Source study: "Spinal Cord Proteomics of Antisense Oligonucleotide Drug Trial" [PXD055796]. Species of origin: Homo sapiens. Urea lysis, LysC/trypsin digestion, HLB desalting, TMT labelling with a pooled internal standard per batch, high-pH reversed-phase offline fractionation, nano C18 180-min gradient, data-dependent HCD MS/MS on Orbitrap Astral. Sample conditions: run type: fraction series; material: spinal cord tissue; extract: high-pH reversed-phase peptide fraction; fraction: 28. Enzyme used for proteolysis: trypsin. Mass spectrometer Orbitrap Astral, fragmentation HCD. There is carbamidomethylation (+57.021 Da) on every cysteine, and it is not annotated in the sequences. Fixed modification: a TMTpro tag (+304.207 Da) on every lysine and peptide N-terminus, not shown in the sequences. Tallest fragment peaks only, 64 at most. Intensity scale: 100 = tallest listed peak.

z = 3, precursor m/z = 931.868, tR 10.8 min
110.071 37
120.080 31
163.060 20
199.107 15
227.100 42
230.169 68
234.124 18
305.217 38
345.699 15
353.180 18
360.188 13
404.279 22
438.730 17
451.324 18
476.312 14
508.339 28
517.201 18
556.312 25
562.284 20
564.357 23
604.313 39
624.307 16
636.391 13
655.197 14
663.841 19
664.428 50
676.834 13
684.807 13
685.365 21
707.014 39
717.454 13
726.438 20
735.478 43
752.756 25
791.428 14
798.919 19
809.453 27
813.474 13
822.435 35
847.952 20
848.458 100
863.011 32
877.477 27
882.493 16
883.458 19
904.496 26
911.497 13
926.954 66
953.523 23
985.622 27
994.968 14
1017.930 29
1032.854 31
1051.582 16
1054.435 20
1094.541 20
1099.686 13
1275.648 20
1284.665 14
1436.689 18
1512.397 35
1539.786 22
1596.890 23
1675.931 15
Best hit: KWDTCAPEVILHAVGGK
Estimated confidence: fairly confident
Modified residues: only the fixed ones
Formula: C108[13C]21H208N26[15N]6O33S
Calculated mass: 2792.5829 Da
Intensity explained: 22%
Order taken from the database: K1-E8, L11-H12, V14-G15
Peak annotations: 451.324 y1+; 508.339 y2+; 664.428 y4+; 735.478 y5+; 985.622 y7+; 798.919 b8++; 848.458 b9++; 110.071 imm. H; 305.217 whole tag